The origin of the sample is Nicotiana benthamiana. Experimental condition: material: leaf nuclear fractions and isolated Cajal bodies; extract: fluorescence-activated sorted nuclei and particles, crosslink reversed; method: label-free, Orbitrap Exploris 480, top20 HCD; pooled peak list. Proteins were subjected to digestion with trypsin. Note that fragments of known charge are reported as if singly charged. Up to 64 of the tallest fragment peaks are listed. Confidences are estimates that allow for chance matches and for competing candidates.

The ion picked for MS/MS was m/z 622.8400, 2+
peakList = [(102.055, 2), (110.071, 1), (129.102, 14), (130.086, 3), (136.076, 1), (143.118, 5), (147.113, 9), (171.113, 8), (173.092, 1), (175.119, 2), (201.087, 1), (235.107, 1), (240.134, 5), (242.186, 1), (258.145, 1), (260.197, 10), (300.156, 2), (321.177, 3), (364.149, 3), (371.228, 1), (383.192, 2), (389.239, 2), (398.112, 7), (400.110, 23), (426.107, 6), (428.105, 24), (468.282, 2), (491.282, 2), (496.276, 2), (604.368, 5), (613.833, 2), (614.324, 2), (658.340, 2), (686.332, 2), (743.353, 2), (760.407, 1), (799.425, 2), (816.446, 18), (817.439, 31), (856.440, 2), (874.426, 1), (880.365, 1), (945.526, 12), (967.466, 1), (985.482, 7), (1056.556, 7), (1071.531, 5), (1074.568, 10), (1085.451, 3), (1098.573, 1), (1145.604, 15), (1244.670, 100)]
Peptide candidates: {"VAEKGEELELK": 0.99}
Modified residues: none
Theoretical neutral mass: 1243.6660 Da
Stretches of unproven order: K4-G5
Peak labels: 147.113 y1; 260.197 y2; 389.239 y3; 760.407 y6; 945.526 y8; 1074.568 y9; 1145.604 y10; 171.113 b2; 300.156 b3; 743.353 b7; 856.440 b8; 985.482 b9; 1098.573 b10; 129.102 y1-H2O; 130.086 y1-NH3; 242.186 y2-H2O; 371.228 y3-H2O; 799.425 y7-H2O; 1056.556 y9-H2O; 967.466 b9-H2O; 143.118 a2; 613.833 precursor-H2O++; 1244.670 precursor; 102.055 imm. E